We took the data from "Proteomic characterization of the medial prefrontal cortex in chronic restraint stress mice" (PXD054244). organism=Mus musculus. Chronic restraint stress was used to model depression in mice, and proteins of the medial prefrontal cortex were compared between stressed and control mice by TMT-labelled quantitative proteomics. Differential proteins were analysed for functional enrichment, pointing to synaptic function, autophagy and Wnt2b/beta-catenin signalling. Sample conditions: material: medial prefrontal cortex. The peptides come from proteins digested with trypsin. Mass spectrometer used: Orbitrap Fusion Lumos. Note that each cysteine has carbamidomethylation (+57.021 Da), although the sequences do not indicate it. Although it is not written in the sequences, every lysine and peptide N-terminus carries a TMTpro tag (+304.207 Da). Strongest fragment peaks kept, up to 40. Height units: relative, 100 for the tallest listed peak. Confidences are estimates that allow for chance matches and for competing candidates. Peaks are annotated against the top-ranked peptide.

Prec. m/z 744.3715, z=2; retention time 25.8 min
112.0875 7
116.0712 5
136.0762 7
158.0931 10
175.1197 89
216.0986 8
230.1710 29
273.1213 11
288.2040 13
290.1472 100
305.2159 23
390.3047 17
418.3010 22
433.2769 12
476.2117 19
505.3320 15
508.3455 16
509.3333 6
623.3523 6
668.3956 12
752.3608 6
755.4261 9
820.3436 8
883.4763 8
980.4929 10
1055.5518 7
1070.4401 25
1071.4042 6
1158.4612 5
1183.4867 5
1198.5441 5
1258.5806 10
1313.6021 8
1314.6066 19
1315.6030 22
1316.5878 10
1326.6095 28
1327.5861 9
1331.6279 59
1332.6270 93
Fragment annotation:
  175.1197 y1 +R
  290.1472 y2 +D
  476.2117 y4 +AD
  820.3436 y7 +SQE
  1070.4401 y9 +SY
  418.3010 b1 +I
  505.3320 b2 +S
  668.3956 b3 +Y
  755.4261 b4 +S
  883.4763 b5 +Q
  158.0931 y1-NH3
  273.1213 y2-NH3
  390.3047 a1
  216.0986 int SQ
  112.0875 R-NH3 immonium
  136.0762 Y immonium
  305.2159 tag ion
What it could be:
1. ISYSQEADDR: secure
Molecular formula: C56[13C]7H99N15[15N]2O24 | Calculated monoisotopic mass: 1486.7224 Da | Precursor error: +4.0 ppm | Intensity explained: 50% | Bonds covered: 8 of 9 | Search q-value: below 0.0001 | From protein: Alkyldihydroxyacetonephosphate synthase, peroxisomal (Agps, Q8C0I1) | Residues: 160-169 | Observed mass: 1486.728 Da | Stretches of unproven order: A7-D8